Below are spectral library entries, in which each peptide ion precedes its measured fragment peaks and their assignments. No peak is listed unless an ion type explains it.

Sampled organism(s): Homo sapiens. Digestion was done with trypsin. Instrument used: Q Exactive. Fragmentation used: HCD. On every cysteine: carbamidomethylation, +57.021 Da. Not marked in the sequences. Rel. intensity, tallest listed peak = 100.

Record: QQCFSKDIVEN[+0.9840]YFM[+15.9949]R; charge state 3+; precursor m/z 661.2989
175.119 14 y1+
201.123 15 internal DI-CO
229.118 11 internal DI
239.114 8 b2-H2O+
240.097 17 b2-NH3+
257.124 11 b2+
322.153 7 y2+
400.128 20 b3-NH3+
405.224 8 y3-CH4SO+
429.680 9 y6-H2O++
438.686 29 y6++
447.691 7 b7++
469.222 23 y3+
488.220 8 y7++
495.230 14 b8-H2O++
546.213 6 b4-H2O+
547.196 8 b4-NH3+
568.288 22 y4-CH4SO+
632.285 41 y4+
655.292 35 parent-H2O+++
683.312 30 y5-CH4SO+
709.830 8 y11++
747.311 67 y5+
783.367 6 y12++
812.355 44 y6-CH4SO+
831.381 8 y13-CH4SO++
858.346 14 y6-H2O+
863.383 17 y13++
876.355 100 y6+
894.378 8 b7+
911.425 16 y7-CH4SO+
975.423 30 y7+
990.435 43 b8-NH3+
1007.458 6 b8+
1088.512 6 y8+
1089.511 11 b9-NH3+
1203.542 7 y9+
Reliability: 0.99

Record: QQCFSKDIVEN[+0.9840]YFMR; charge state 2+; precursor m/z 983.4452
136.076 1 Imm-Y
175.119 4 y1+
239.113 2 b2-H2O+
240.097 2 b2-NH3+
257.124 4 b2+
306.158 1 y2+
399.143 1 b3-H2O+
400.128 7 b3-NH3+
417.154 3 b3+
453.227 2 y3+
546.211 1 b4-H2O+
547.195 1 b4-NH3+
616.291 12 y4+
633.242 1 b5-H2O+
634.226 1 b5-NH3+
701.836 1 y11++
731.315 4 y5+
761.332 1 b6-H2O+
775.370 1 y12++
855.385 8 y13++
860.357 6 y6+
876.366 1 b7-H2O+
877.348 4 b7-NH3+
894.374 2 b7+
910.411 1 y14-H2O++
910.903 2 y14-NH3++
919.414 2 y14++
959.428 9 y7+
974.440 66 parent-H2O++
974.932 100 parent-NH3++
990.435 2 b8-NH3+
1007.458 2 b8+
1072.513 8 y8+
1089.501 1 b9-NH3+
1106.532 1 b9+
1187.541 15 y9+
1315.635 6 y10+
1332.589 2 b11-H2O+
1333.574 3 b11-NH3+
1350.601 3 b11+
1402.668 11 y11+
1549.735 6 y12+
1709.764 8 y13+
Reliability: 0.99